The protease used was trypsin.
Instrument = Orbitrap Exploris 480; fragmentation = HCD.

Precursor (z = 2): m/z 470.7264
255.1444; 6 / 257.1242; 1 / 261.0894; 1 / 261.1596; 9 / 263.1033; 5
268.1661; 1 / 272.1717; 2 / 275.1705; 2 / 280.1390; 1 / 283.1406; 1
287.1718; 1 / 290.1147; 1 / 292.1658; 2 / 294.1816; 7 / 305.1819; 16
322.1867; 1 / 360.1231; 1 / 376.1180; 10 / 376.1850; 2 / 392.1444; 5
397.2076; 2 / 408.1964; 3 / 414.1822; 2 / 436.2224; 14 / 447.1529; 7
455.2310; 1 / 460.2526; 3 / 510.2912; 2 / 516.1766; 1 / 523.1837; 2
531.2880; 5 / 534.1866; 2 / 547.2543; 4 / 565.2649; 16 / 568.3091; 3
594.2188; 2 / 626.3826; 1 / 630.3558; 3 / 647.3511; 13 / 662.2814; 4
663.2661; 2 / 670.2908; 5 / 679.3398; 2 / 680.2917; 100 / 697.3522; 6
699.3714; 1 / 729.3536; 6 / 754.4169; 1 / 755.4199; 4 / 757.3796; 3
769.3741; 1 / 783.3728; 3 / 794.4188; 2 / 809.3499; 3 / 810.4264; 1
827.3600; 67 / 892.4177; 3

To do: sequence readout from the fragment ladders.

The precursor at m/z 470.7264 with charge 2+ has a neutral mass of 939.438 Da.

y ladder from the C-terminus, baseline water + proton = 19.018:
y 305.1819: +286.1641 = an unread stretch
y 436.2224: +131.0405 = M
y 565.2649: +129.0425 = E
y 680.2917: +115.0268 = D
y 827.3600: +147.0683 = F
Mass difference, last y ion to MH+: 113.09 = L/I

b-ion ladder, read starting at the N-terminus, from a single proton (1.007):
b2 261.1596: +260.1523 = a gap, perhaps F + L/I
b3 376.1850: +115.0254 = D

Putting the steps together: LFDEM{286.1641}. This is not a full sequence. I and L are not distinguished.

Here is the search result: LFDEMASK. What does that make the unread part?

The gap of 286.1641 is ASK, calculated 286.164.
Calculated mass 939.437 Da; observed 939.438 Da.

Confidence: 0.99
Identified fragments: internal-EM 261.0894, b2 261.1596, internal-FD 263.1033, y3-H2O 287.1718, internal-MAS 290.1147, y3 305.1819, internal-DEM 376.1180, b3 376.1850, internal-FDE 392.1444, y7²⁺ 414.1822, y4 436.2224, internal-DEMA 447.1529, internal-FDEM 523.1837, y5-H2O 547.2543, y5 565.2649, y6-H2O 662.2814, y6-NH3 663.2661, y6 680.2917, y7-H2O 809.3499, y7 827.3600